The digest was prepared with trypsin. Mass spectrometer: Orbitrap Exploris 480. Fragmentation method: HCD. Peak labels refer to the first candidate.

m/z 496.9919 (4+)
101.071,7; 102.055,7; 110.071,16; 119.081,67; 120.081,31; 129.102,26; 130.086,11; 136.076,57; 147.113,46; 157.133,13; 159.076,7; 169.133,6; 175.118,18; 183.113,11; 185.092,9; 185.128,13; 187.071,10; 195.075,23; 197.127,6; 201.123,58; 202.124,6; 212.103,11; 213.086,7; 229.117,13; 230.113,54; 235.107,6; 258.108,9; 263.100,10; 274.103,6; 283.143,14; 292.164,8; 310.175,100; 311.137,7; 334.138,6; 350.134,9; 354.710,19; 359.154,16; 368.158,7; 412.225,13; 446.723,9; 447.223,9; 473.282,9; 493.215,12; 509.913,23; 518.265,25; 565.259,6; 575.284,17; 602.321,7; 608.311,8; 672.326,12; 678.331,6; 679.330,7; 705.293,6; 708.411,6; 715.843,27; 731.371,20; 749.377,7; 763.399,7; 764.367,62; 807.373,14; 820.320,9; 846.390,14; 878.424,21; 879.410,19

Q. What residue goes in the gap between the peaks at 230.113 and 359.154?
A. The gap comes to 129.041. The residue that fits is glutamate (E), residue mass 129.043.

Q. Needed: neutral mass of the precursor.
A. It is 1983.938 Da, since (m/z − 1.00728) × 4 gives that value.

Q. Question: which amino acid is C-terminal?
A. Arginine, R.

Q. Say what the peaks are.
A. 764.37 (y13^2), 136.08 (Imm-Y), 230.11 (b2), 715.84 (y12^2), 518.27 (y8^2), 509.91 (y13^3), 878.42 (y15^2), 354.71 (y5^2), 175.12 (y1), 575.28 (y9^2), 359.15 (b3), 110.07 (Imm-H), 412.23 (y6^2), 672.33 (y11^2), 493.22 (int. PSGHN), 212.10 (b2-H2O), 102.06 (Imm-E), 213.09 (b2-NH3), 101.07 (Imm-Q), 708.41 (y5)

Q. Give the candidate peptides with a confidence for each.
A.
  TQEVPSGHNPDDYITRR (very strong, 99%)

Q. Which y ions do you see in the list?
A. y1, y5, y6, y8, y9, y11, y12, y13 and y15.

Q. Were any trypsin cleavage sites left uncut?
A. The count is 1, after R16.